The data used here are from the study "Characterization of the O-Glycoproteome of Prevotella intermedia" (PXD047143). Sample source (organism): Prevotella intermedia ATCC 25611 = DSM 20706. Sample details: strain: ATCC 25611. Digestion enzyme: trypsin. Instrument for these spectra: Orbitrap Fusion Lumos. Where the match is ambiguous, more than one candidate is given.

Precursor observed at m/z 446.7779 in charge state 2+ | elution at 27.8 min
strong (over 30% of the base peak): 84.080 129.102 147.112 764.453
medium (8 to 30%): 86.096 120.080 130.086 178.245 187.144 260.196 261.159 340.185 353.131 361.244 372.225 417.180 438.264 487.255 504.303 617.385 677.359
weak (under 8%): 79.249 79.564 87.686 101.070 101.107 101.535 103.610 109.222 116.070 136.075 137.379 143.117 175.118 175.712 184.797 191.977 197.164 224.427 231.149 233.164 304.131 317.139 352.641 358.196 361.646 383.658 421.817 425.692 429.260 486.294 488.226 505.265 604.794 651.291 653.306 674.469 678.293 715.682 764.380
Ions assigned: 84.080 is imm(K-17), 129.102 is y1-18, 764.453 is y6, 147.112 is y1, 86.096 is imm(L/I), 617.385 is y5, 130.086 is y1-17, 504.303 is y4, 361.244 is y3, 260.196 is y2, 438.264 is precursor-17(2+), 372.225 is b3-17, 120.080 is imm(F), 340.185 is IE(me)T-18 internal, 505.265 is FIE(me)T internal, 358.196 is IE(me)T internal, 101.107 is a1, 486.294 is y4-18
Putative peptide: KFIE(me)TLK [more likely than not]; or KFLE(me)TLK [less likely]
I/L variants: identical fragment masses.